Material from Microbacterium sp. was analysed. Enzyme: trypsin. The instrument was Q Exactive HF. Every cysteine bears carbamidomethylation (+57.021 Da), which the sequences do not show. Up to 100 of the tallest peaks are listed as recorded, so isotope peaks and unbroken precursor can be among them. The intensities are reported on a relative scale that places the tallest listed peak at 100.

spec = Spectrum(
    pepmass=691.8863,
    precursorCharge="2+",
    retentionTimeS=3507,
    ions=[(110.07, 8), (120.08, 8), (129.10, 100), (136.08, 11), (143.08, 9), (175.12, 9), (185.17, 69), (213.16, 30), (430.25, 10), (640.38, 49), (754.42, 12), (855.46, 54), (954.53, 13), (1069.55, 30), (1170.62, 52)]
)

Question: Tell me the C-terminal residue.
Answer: Arginine (R).

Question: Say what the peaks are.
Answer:
175.12  y1
185.17  a2
213.16  b2
430.25  y4
640.38  y6
754.42  y7
855.46  y8
954.53  y9
1069.55  y10
1170.62  y11

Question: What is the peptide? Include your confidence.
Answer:
1. VLTDVTNPLTGPR (0.99)

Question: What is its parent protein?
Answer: Glycerate kinase (F6W70_01965, A0AAD3ZYP9, Microbacterium maritypicum), residues 192 to 204 (shared; other genes: 3).